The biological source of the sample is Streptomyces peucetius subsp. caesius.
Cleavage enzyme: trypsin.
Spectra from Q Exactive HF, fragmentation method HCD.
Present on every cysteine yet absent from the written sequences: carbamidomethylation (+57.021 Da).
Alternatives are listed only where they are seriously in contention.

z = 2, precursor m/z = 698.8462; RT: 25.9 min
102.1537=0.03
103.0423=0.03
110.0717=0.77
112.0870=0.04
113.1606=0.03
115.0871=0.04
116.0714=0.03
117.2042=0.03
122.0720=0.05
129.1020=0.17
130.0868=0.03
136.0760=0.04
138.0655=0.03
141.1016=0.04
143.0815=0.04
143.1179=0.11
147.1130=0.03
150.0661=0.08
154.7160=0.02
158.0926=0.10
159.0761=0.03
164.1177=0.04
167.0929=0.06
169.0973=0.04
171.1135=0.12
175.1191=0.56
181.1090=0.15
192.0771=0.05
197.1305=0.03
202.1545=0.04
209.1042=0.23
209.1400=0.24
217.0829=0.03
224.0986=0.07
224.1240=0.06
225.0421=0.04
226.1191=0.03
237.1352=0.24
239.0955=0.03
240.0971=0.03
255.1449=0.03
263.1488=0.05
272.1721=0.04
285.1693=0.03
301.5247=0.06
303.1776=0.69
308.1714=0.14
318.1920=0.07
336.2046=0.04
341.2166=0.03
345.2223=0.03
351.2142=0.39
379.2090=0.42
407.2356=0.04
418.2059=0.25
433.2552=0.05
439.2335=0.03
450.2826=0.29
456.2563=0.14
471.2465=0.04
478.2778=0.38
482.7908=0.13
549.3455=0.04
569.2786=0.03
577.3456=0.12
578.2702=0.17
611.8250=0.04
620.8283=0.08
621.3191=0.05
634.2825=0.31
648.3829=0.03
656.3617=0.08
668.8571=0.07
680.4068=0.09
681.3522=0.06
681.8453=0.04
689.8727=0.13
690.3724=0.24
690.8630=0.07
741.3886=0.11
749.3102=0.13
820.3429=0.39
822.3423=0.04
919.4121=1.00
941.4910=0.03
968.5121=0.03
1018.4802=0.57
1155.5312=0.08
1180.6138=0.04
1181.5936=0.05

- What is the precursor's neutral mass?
  The neutral mass is 1395.678 Da, from (m/z − 1.00728) × 2.

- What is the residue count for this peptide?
  14 residues long.

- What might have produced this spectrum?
  GLAHVVADTDDGAR 99%

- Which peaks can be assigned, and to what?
  919.4121 [y9]; 110.0717 [immonium H]; 303.1776 [y3]; 1018.4802 [y10]; 175.1191 [y1]; 379.2090 [b4]; 820.3429 [y8]; 351.2142 [a4]; 478.2778 [b5]; 634.2825 [y6]; 450.2826 [a5]; 418.2059 [y4]; 209.1400 [HV-28 internal]; 237.1352 [HV internal]; 209.1042 [AH internal]; 578.2702 [y11(2+)]; 181.1090 [AH-28 internal]; 308.1714 [AHV internal]; 749.3102 [y7]; 171.1135 [b2]; 577.3456 [b6]; 143.1179 [a2]; 158.0926 [y1-17]; 1155.5312 [y11]; 112.0870 [immonium R-17]; 336.2046 [HVV internal]; 285.1693 [y3-18]; 648.3829 [b7]; 217.0829 [DT internal]